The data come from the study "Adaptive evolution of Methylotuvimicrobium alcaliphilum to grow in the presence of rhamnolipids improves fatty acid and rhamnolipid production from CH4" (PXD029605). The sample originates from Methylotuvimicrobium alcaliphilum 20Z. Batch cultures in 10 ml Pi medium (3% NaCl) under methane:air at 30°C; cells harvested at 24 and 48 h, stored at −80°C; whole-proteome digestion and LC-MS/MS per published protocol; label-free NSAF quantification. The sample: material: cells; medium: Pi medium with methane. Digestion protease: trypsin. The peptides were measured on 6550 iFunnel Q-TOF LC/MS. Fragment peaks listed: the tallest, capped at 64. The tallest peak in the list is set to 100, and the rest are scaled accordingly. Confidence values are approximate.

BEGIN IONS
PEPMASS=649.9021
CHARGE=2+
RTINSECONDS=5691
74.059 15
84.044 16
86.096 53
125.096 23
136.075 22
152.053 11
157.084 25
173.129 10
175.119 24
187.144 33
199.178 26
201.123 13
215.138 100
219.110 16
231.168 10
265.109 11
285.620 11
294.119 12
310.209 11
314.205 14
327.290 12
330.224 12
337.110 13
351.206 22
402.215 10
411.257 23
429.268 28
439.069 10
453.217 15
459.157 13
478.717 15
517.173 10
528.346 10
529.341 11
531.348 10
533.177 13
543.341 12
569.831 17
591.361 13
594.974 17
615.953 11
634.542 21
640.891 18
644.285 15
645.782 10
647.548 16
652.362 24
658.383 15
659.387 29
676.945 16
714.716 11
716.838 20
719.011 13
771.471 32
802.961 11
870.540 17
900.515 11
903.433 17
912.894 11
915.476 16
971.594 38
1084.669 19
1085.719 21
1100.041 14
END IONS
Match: TLLTVLEQILR, secure, 99%
Chemical formula: C59H107N15O17; Calculated mass: 1297.7969 Da; Precursor mass error: -5.6 ppm; Share of listed intensity explained: 41%; Backbone bonds with an ion: 7 of 10; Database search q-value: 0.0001; Organism: Methylotuvimicrobium alcaliphilum; Observed mass: 1297.790 Da
Fragment matches:
- a(1), 74.059
- Imm-E-H2O, 84.044
- Imm-L/I, 86.096
- y(1), 175.119
- a(2), 187.144
- b(2), 215.138
- b(3)-H2O, 310.209
- int LTV, 314.205
- b(4)-H2O, 411.257
- b(4), 429.268
- b(5), 528.346
- y(4), 529.341
- precursor-H2O²⁺, 640.891
- y(5), 658.383
- y(6), 771.471
- y(7), 870.540
- y(8), 971.594
- y(9), 1084.669